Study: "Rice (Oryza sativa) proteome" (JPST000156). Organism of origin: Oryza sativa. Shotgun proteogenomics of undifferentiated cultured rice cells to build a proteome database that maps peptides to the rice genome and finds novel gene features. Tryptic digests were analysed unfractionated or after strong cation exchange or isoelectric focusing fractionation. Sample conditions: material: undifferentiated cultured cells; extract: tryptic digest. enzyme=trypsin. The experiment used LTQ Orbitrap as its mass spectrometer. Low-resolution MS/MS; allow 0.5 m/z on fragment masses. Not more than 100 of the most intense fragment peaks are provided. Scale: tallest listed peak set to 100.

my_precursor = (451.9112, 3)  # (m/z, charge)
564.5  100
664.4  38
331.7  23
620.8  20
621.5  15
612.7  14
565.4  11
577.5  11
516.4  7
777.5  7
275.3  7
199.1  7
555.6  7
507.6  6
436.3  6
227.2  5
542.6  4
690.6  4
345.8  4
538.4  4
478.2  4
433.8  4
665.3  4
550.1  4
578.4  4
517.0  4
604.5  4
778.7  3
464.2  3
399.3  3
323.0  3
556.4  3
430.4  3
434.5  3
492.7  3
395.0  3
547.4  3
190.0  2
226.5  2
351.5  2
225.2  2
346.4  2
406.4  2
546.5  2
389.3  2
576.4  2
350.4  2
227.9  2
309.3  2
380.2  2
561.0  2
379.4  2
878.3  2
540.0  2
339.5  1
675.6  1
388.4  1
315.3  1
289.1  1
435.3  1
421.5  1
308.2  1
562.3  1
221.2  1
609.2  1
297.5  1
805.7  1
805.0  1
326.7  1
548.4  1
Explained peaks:
* 436.3 = y_3 +C(+57.02)EK
* 664.4 = y_5 +DL
* 777.5 = y_6 +I
* 507.6 = y_8²⁺ +HV
* 564.5 = y_9²⁺ +N
* 620.8 = y_10²⁺ +L
* 227.2 = b_2 +LL
* 577.5 = b_5 +NHV
* 690.6 = b_6 +I
* 345.8 = b_6²⁺
* 604.5 = b_10²⁺
* 612.7 = y_10-NH3²⁺
* 578.4 = b_5 iso1
* 665.3 = y_5 iso1
* 778.7 = y_6 iso1
Best candidate: LLNHVIDLC(+57.02)EK [99%]
Mods: carbamidomethylation on C9; Molecular formula: C59H100N16O18S; Calculated mass: 1352.7122 Da; Mass error: -0.3 ppm; Explained intensity: 56%; Bonds covered: 7 of 10; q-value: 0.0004